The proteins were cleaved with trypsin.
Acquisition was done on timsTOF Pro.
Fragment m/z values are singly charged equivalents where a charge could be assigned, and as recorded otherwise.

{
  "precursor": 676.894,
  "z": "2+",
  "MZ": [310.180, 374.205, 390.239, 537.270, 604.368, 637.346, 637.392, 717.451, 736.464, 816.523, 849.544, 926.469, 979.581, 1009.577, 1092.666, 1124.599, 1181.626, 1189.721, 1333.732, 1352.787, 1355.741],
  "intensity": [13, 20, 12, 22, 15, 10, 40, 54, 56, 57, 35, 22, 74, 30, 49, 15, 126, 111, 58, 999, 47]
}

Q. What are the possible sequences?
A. YPLYVLK(+86.04)VSGK
ID confidence: very likely, 90%

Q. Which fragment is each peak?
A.
b3: 374.205
y4: 390.239
b4: 537.270
y5: 604.368
y6: 717.451
y7: 816.523
y8: 979.581
y9: 1092.666
y10: 1189.721
prec: 1352.787

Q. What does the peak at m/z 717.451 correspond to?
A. m/z 717.451 is identified as y6, representing the last 6 residues (LKVSGK), charge 1+.

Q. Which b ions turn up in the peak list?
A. b3 and b4.

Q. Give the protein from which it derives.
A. Carboxypeptidase B2 (Cpb2, Q9JHH6), residues 155 to 165.

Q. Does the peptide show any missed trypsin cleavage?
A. No.